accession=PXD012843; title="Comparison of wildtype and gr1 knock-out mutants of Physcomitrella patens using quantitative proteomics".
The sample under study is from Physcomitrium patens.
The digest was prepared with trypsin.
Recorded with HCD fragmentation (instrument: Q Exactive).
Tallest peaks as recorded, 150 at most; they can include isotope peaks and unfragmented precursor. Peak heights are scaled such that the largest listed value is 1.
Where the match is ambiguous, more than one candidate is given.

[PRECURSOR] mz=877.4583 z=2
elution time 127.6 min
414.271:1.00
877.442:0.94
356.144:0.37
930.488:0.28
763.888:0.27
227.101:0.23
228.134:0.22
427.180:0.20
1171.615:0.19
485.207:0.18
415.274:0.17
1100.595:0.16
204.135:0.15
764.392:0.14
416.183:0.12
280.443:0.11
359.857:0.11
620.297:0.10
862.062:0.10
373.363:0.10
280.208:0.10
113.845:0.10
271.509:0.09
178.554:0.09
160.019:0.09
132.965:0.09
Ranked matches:
- LNPEEAGISSGDAVPLGK (90%)
Mods: none
Mass error: +7.2 ppm
Explained intensity: 56%
Backbone bonds with an ion: 5 of 17
From protein: 2,4-dienoyl-CoA reductase [(3E)-enoyl-CoA-producing] (LOC112272949, A9S0U3)
Position in protein: 213-230
Neutral mass: 1752.902 Da
Marked peaks: 204.135 (y2 +GK) | 414.271 (y4 +PL) | 930.488 (y10) | 1100.595 (y12 +GI) | 763.888 (y16++) | 228.134 (b2 +LN) | 227.101 (internal PE) | 356.144 (internal PEE) | 427.180 (internal PEEA) | 415.274 (y4 isotope) | 764.392 (y16++ isotope)